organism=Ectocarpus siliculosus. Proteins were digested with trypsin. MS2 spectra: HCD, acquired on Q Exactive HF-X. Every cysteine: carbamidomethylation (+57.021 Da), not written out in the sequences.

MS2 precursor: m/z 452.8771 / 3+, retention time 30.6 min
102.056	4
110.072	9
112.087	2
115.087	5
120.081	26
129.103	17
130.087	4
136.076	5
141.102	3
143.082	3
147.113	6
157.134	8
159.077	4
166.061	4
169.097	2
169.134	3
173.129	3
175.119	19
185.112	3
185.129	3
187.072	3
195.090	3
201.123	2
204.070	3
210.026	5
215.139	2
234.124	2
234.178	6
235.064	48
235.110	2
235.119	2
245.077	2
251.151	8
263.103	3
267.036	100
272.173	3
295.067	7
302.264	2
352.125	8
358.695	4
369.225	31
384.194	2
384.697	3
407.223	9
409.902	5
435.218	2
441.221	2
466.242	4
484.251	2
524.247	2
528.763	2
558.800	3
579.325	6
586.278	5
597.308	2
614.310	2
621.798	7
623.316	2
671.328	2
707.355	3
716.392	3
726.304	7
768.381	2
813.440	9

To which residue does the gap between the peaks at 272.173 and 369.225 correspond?
Peak-to-peak difference 97.052; matches proline (P), residue mass 97.053.

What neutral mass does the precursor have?
1355.609 Da, which is the difference m/z − 1.00728 multiplied by 3.

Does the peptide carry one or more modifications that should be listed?
No reportable modification.

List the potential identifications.
IHSGESDFDPPR (very high)

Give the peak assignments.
{"102.06": "Imm-E", "110.07": "Imm-H", "112.09": "Imm-R-NH3", "120.08": "Imm-F", "175.12": "y1", "251.15": "b2", "272.17": "y2", "369.23": "y3", "466.24": "y4-H2O", "484.25": "y4", "524.25": "b5", "726.30": "b7"}

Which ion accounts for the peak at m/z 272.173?
At m/z 272.173: y2, corresponding to the last 2 residues (PR), charge 1+.